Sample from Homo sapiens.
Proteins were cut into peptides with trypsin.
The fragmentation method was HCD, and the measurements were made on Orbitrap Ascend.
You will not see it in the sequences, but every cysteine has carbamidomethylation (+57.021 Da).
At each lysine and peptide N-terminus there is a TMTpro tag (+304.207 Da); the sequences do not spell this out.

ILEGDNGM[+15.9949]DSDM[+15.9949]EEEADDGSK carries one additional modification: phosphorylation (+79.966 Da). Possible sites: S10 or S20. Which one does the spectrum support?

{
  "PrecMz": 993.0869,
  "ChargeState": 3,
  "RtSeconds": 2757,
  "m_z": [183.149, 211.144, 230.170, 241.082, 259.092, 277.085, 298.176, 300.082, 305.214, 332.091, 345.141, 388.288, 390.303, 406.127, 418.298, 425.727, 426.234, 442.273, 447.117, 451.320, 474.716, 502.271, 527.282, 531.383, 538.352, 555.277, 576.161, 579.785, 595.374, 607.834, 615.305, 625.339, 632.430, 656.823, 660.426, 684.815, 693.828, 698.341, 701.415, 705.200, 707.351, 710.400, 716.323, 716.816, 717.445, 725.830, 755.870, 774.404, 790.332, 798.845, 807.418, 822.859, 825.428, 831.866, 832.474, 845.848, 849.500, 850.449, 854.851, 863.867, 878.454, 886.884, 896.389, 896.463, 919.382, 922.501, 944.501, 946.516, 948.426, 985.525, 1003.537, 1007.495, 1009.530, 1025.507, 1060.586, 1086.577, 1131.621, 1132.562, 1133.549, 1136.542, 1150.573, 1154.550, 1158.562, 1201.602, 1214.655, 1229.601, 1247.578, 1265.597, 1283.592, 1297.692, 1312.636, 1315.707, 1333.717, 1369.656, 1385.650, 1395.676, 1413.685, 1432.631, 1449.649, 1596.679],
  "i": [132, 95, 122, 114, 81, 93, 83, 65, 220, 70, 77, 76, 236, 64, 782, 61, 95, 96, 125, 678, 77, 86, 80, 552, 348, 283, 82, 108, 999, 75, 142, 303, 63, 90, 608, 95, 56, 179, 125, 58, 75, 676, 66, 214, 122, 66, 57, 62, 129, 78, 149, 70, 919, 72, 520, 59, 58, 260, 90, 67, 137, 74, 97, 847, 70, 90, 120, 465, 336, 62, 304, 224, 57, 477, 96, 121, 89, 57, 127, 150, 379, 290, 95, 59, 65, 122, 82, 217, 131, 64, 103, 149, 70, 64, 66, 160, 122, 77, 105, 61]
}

The position is S10, as in ILEGDNGM[+15.9949]DS[+79.9663]DM[+15.9949]EEEADDGSK. The evidence from y3 at 595.374, y5 at 825.428 and y6 at 896.463 fits S10 and not S20.

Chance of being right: 99%
Assigned peaks:
- 451.32: y1
- 538.35: y2
- 595.37: y3
- 710.40: y4
- 825.43: y5
- 896.46: y6
- 1025.51: y7
- 1154.55: y8
- 1283.59: y9
- 418.30: b1
- 531.38: b2
- 660.43: b3
- 717.45: b4
- 832.47: b5
- 946.52: b6
- 1003.54: b7
- 1150.57: b8
- 1265.60: b9
- 807.42: y5-H2O
- 878.45: y6-H2O
- 1007.50: y7-H2O
- 1136.54: y8-H2O
- 985.53: b7-H2O
- 1086.58: b8-CH4SO
- 1132.56: b8-H2O
- 1133.55: b8-NH3
- 1201.60: b9-CH4SO
- 1247.58: b9-H2O
- 1449.65: b11-H3PO4
- 1596.68: b12-H3PO4
- 390.30: a1
- 632.43: a3
- 241.08: int. EE-H2O
- 259.09: int. EE
- 277.09: int. M[+15.9949]E
- 406.13: int. M[+15.9949]EE
- 305.21: intact tag